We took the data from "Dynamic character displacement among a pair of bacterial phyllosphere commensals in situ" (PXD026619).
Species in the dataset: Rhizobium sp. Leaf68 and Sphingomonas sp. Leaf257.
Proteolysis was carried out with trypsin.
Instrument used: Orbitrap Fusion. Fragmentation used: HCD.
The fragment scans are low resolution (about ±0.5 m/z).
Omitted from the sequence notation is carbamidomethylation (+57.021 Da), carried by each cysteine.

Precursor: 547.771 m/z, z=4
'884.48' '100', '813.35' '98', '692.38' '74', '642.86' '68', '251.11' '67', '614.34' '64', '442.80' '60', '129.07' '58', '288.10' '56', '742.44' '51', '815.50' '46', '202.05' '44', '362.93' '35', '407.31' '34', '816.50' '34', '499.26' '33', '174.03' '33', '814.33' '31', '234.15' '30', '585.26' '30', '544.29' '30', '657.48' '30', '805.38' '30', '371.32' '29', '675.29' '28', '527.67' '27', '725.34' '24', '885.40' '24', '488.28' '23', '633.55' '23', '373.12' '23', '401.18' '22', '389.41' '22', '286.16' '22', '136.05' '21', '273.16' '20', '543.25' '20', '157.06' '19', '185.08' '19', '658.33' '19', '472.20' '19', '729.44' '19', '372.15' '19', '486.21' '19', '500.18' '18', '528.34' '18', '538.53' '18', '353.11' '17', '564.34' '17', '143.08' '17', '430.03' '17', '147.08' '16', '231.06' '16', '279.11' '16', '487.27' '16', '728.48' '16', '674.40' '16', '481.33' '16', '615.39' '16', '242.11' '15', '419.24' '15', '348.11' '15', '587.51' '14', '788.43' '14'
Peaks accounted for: 147.08 -> y1 +K, 234.15 -> y2 +S, 371.32 -> y3 +H, 499.26 -> y4 +Q, 614.34 -> y5 +D, 742.44 -> y6 +Q, 813.35 -> y7 +A, 407.31 -> y7++, 884.48 -> y8 +A, 442.80 -> y8++, 642.86 -> y12++, 202.05 -> b2 +NS, 273.16 -> b3 +A, 564.34 -> b5 +YK, 805.38 -> b7 +QI, 129.07 -> y1-H2O, 725.34 -> y6-NH3, 185.08 -> b2-NH3, 674.40 -> b6-H2O, 675.29 -> b6-NH3, 174.03 -> a2, 585.26 -> y11++ or y16+++, 692.38 -> b6 or y13++, 136.05 -> imm(Y), 615.39 -> y5 isotope, 814.33 -> y7 isotope, 885.40 -> y8 isotope
Top hit: NSAYKQIVDDGLAAQDQHSK, confident
Modifications: none
Matched intensity: 56%
Cleavages seen: 13 of 19
Order not fixed by the main ion series: N1-S2, Y4-K5, Q6-I7, D9-L12